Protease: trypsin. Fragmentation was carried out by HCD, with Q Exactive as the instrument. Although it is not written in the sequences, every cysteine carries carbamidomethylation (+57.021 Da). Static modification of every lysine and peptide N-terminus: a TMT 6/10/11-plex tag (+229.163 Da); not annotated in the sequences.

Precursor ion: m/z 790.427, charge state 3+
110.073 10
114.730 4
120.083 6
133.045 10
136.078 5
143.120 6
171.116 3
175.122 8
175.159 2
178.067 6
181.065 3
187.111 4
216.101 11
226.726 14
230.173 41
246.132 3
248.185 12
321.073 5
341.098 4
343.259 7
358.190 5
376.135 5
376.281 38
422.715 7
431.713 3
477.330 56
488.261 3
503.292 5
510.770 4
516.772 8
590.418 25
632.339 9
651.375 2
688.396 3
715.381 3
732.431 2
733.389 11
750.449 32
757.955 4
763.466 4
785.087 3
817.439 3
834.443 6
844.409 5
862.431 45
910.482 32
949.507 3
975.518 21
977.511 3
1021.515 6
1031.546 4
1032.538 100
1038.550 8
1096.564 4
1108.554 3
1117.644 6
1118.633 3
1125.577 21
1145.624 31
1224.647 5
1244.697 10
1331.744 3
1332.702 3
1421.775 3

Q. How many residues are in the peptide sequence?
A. Length: 16 residues.

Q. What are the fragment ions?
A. 133.045 imm(C(cam)), 143.120 LG-CO internal, 171.116 LG internal, 187.111 VS internal, 216.101 SQ internal, 230.173 whole tag, 321.073 CC internal, 343.259 b(1)+, 376.135 SQC internal, 376.281 y(1)+, 477.330 y(2)+, 503.292 b(2)+, 510.770 y(6)-H2O++, 590.418 y(3)+, 632.339 b(3)+, 715.381 b(4)-H2O+, 732.431 y(4)-H2O+, 733.389 b(4)+, 750.449 y(4)+, 834.443 a(5)+, 862.431 b(5)+, 910.482 y(5)+, 975.518 b(6)+, 1021.515 y(6)-NH3+, 1032.538 b(7)+, 1038.550 y(6)+, 1108.554 y(7)-NH3+, 1117.644 a(8)+, 1118.633 a(8)+ 13C, 1125.577 y(7)+, 1145.624 b(8)+, 1224.647 y(8)+, 1244.697 b(9)+

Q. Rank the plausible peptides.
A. ICETELGIVSQCCLTK
ID confidence: very strong, 99%
Lower-ranked matches: none in contention

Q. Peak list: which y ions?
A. y1, y2, y3, y4, y5, y6, y7 and y8.